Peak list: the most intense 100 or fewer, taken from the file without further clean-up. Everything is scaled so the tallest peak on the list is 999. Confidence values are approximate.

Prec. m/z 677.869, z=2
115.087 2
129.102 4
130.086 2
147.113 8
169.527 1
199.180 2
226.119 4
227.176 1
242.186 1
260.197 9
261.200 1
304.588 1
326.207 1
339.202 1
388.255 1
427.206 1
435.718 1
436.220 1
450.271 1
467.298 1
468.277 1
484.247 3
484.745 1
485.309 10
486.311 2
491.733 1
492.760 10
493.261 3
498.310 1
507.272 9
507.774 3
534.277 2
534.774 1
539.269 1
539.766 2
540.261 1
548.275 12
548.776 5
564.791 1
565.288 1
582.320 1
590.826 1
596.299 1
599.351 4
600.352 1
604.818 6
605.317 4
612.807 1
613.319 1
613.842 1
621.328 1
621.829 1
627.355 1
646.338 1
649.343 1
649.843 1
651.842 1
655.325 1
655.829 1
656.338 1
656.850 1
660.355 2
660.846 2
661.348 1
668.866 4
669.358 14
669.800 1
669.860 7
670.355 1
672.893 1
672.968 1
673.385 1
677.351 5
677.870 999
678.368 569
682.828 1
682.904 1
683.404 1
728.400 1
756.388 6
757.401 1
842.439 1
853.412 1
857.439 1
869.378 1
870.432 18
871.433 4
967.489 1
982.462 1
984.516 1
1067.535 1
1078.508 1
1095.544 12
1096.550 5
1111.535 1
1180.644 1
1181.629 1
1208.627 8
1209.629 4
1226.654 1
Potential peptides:
  LLDREENPQLK | confident, 99%
Elemental formula: C58H99N17O20
Monoisotopic mass: 1353.7252 Da
Cleavages seen: 10 of 10
Order not fixed by the main ion series: none
Peaks accounted for: 129.10 y1-H2O, 130.09 y1-NH3, 147.11 y1, 199.18 a2, 226.12 internal-PQ, 227.18 b2, 242.19 y2-H2O, 260.20 y2, 261.20 y2 isotope, 339.20 internal-PQL, 388.26 y3, 427.21 b7-NH3++, 435.72 b7++, 436.22 b7++ isotope, 467.30 y4-H2O, 484.25 b8++, 484.75 b8++ isotope, 485.31 y4, 486.31 y4 isotope, 507.27 y8++, 507.77 y8++ isotope, 539.27 b9-H2O++, 539.77 b9-NH3++, 548.28 b9++, 548.78 b9++ isotope, 564.79 y9++, 565.29 y9++ isotope, 582.32 y5-NH3, 596.30 b10-NH3++, 599.35 y5, 600.35 y5 isotope, 604.82 b10++, 605.32 b10++ isotope, 621.33 y10++, 621.83 y10++ isotope, 668.87 parent-H2O++, 669.36 parent-NH3++, 669.86 parent-NH3++ isotope, 677.87 parent++, 678.37 parent++ isotope, 728.40 y6, 756.39 b6, 842.44 a7, 853.41 b7-NH3, 857.44 y7, 870.43 b7, 871.43 b7 isotope, 967.49 b8, 1078.51 b9-NH3, 1095.54 b9, 1096.55 b9 isotope, 1111.54 y9-NH3, 1208.63 b10, 1209.63 b10 isotope

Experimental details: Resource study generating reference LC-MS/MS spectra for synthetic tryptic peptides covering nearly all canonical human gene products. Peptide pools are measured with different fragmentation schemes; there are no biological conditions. Conditions of this sample: run type: standard. Fragmentation was done with HCD. Origin: chemical peptide synthesis.